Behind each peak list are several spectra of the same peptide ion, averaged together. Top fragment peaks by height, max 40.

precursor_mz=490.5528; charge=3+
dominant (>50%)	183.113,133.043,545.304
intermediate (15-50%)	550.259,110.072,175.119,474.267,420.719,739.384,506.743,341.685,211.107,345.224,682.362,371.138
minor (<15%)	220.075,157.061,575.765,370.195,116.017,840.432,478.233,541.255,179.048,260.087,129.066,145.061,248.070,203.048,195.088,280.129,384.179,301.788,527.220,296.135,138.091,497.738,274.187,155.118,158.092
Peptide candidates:
- E(-18.01)VC(+57.02)SGDTGHAEAVR - 99%
Modified residues: cyclisation to pyroglutamate on E1 and carbamidomethylation on C3 | Theoretical neutral mass: 1468.6365 Da | Residues whose order the peaks leave open: E1-V2
Matched peaks: immonium H 110.072; immonium C(cam) 133.043; int(SG) 145.061; y1-NH3 158.092; y1 175.119; a2 183.113; int(GH) 195.088; b2 211.107; int(C(+57.02)S-CO) 220.075; int(C(+57.02)S) 248.070; int(SGD) 260.087; y2 274.187; int(TGH) 296.135; y6^2+ 341.685; y3 345.224; y7^2+ 370.195; b3 371.138; y8^2+ 420.719; y4 474.267; y9^2+ 478.233; y10-H2O^2+ 497.738; y10^2+ 506.743; y11-H2O^2+ 541.255; y5 545.304; y11^2+ 550.259; y6 682.362; y7 739.384; y8 840.432

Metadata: organism=Escherichia coli. Tandem mass spectra were obtained by HCD.